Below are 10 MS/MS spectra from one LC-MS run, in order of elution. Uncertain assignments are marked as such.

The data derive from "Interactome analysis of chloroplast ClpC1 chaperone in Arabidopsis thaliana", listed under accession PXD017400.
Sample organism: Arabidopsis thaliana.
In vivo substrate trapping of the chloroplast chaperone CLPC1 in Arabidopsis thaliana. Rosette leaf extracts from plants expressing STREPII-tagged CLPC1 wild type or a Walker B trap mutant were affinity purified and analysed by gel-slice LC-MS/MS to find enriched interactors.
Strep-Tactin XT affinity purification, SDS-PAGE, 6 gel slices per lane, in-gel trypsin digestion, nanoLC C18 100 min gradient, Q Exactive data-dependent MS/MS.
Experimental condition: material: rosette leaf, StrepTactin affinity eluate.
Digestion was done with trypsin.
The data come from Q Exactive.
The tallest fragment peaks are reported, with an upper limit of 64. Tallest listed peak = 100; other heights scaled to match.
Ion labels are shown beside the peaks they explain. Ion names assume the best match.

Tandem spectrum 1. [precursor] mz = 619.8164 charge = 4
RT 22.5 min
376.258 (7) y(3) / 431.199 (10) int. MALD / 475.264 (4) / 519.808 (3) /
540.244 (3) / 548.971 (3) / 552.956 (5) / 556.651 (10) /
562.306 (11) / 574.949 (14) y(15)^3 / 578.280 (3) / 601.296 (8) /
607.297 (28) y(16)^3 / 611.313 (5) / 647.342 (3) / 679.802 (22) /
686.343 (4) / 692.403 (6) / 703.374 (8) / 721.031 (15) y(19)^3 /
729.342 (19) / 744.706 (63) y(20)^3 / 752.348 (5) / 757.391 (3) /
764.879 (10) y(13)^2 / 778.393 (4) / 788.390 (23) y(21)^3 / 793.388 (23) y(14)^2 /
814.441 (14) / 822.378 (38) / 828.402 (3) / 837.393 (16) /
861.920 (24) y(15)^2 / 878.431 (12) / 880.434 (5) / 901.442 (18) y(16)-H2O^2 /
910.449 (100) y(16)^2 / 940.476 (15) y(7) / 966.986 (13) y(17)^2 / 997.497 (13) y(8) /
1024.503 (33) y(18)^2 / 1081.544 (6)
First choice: IMALDLPHGGHLSHGYQTD(+57.02)TKK, 20% / IMALDLPHGGHLSH(+57.02)GYQTDTKK, 20% / IMALDLPHGGH(+57.02)LSHGYQTDTKK, 20% / IMALDLPHGGHLSHGYQTDTK(+57.02)K, 5%
Neutral mass: 2475.236 Da

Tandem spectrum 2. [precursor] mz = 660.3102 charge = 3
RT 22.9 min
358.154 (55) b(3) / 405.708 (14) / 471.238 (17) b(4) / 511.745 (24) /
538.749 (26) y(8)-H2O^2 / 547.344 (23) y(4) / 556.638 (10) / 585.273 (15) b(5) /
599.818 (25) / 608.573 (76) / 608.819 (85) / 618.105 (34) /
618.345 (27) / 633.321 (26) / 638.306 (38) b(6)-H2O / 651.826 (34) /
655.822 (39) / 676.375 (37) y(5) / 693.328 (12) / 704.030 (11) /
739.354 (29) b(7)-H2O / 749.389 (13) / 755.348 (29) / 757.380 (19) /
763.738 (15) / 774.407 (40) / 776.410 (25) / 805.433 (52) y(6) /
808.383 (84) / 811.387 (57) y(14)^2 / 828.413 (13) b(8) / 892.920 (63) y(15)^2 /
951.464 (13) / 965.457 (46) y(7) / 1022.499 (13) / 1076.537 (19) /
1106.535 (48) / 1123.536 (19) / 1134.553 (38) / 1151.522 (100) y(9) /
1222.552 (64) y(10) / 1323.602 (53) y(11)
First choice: GHYLNATAGT(+27.99)C(+57.02)EEMIKR, 45% / GHYLNATAGT(+27.99)C(+57.02)EEMLKR, 45%
Neutral mass: 1977.909 Da

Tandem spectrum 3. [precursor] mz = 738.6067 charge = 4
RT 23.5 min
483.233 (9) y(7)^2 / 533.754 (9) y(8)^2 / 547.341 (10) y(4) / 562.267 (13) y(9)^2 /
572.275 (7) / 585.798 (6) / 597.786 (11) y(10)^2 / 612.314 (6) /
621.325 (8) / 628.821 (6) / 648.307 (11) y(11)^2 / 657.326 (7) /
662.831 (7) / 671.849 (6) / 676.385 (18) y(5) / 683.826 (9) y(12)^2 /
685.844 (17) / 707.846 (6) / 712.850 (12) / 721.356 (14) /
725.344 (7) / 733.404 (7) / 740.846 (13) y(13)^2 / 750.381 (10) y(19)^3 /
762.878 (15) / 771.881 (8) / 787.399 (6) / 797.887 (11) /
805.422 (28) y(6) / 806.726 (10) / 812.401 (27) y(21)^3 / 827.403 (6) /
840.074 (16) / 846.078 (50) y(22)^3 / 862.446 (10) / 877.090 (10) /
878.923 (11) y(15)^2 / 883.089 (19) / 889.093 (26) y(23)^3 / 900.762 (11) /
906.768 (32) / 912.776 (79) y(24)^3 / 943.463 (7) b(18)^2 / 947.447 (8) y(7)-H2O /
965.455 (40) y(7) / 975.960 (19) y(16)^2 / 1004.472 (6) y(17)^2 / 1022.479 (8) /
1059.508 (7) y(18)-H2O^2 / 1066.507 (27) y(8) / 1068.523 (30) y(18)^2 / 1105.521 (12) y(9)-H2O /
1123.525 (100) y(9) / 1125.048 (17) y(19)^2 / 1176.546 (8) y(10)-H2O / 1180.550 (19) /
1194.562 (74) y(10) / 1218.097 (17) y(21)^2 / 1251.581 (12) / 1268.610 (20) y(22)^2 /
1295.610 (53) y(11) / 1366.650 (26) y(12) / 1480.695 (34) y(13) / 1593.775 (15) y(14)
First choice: SQAETGEIKGH(+57.02)YLNATAGTC(+57.02)EEMIKR, 25% / SQAETGEIK(+57.02)GHYLNATAGTC(+57.02)EEMIKR, 25% / SQAETGEIK(+57.02)GHYLNATAGTC(+57.02)EEMLKR, 25%
Neutral mass: 2950.398 Da

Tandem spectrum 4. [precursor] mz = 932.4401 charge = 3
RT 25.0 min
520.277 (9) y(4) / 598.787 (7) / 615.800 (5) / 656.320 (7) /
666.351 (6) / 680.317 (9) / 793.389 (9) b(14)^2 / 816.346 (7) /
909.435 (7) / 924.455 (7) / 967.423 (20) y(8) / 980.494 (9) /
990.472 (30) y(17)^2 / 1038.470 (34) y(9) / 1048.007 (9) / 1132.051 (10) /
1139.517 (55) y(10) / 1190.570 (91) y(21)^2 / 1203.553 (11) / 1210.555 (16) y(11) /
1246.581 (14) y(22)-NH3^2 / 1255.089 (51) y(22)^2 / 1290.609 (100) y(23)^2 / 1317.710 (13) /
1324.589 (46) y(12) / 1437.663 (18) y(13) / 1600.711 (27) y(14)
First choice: SQAETGEIK(+57.02)GHYLNATAGTC(+57.02)EEMIK, 30% / SQAETGEIK(+57.02)GHYLNATAGTC(+57.02)EEMLK, 30% / SQAETGEIKGH(+57.02)YLNATAGTC(+57.02)EEMIK, 15%
Neutral mass: 2794.298 Da

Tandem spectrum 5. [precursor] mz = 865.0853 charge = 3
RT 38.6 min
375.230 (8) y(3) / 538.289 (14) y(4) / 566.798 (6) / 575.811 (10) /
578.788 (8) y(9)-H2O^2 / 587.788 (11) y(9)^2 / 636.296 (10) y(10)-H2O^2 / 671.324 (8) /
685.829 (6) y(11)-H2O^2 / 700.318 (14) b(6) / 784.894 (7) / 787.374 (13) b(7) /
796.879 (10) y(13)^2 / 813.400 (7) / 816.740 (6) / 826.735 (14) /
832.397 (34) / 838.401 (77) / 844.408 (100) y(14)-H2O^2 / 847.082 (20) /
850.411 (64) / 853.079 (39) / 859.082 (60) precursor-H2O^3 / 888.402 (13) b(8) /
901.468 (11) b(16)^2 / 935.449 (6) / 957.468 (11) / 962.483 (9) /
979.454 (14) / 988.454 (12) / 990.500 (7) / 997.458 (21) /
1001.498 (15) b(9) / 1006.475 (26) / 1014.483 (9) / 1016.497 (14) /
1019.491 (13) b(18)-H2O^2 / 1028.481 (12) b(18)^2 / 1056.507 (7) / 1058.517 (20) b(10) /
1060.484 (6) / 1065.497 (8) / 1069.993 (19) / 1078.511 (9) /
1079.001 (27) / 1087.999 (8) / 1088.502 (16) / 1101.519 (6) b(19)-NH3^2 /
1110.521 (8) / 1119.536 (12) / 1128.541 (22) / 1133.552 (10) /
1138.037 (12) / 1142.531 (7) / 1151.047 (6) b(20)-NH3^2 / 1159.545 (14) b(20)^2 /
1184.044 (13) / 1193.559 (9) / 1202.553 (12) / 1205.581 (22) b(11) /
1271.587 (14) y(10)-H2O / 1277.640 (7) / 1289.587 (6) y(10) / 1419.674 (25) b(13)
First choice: LEGDRESTLGFVDLLRDDYVEK and an aluminium ion in place of three protons (+23.958 Da), position not fixed by the fragments, 90%
Neutral mass: 2592.234 Da

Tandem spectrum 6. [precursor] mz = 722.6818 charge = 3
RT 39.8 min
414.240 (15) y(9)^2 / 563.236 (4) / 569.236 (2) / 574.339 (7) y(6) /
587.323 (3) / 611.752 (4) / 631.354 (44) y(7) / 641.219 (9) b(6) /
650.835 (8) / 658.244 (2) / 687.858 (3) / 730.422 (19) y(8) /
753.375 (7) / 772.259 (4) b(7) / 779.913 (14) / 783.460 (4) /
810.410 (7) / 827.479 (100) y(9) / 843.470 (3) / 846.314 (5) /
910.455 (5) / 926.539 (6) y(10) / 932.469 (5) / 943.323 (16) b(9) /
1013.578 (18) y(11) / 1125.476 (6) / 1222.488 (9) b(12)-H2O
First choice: GMDVVDMGNPLSVPVGGATLGR and an aluminium ion in place of three protons (+23.958 Da), position not fixed by the fragments, 40%
Neutral mass: 2165.024 Da

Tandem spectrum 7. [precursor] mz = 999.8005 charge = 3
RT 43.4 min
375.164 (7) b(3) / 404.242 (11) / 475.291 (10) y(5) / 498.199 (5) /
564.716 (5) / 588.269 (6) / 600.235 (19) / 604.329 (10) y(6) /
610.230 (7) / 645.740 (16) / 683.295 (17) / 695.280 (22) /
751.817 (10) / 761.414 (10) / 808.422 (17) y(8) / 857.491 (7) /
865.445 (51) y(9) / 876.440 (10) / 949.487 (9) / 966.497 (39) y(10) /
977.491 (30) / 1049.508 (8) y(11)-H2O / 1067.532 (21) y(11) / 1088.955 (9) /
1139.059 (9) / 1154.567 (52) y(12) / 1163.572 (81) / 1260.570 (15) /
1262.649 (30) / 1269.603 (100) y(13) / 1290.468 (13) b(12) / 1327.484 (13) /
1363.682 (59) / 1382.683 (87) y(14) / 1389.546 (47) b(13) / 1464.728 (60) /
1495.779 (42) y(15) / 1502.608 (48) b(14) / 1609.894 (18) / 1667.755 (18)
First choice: NM(+15.99)ITGTSQADC(+57.02)AVLIIDSTTGGFEAGISK plus an aluminium ion in place of three protons (+23.958 Da), site not determined, 40%
Neutral mass: 2996.380 Da

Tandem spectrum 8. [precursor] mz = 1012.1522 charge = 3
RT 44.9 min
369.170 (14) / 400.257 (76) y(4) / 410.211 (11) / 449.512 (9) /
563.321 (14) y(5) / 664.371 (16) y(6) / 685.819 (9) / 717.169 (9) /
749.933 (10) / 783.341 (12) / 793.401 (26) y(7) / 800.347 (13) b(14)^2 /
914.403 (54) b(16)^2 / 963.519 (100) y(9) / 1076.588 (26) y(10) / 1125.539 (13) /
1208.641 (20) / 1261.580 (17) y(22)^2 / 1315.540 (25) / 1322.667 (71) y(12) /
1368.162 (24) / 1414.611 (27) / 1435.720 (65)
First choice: NN(+0.98)AIVC(+57.02)NIGHFDNEIDMLGLETYPGVK, 20% / NNAIVC(+57.02)N(+0.98)IGHFDNEIDMLGLETYPGVK, 20% / N(+0.98)NAIVC(+57.02)NIGHFDNEIDMLGLETYPGVK, 20% / NNAIVC(+57.02)NIGHFDN(+0.98)EIDMLGLETYPGVK, 20%
Neutral mass: 3033.435 Da

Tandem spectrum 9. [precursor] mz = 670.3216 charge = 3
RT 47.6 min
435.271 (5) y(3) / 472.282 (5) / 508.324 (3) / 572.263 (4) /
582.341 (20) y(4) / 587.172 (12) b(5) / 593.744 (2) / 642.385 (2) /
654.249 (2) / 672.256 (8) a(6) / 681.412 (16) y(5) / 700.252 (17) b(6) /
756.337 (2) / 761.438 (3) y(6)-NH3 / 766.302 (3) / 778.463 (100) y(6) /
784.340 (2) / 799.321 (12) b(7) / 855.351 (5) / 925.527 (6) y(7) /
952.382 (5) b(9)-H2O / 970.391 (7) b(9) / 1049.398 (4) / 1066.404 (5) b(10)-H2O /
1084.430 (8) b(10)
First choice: EGNFDLVGNNFPVFFIR and an aluminium ion in place of three protons (+23.958 Da), position not fixed by the fragments, 90%
Neutral mass: 2007.943 Da

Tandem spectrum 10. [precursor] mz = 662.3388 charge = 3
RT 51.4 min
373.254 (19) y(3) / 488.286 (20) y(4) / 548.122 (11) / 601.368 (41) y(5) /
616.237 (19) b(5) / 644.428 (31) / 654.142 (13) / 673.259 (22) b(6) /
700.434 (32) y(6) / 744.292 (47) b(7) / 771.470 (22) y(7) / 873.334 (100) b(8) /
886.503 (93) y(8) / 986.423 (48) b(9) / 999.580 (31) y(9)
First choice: (+27.99)-GHYTEGAELIDAVLDVVR, 75% / GHYT(+27.99)EGAELIDAVLDVVR, 10%
Neutral mass: 1983.995 Da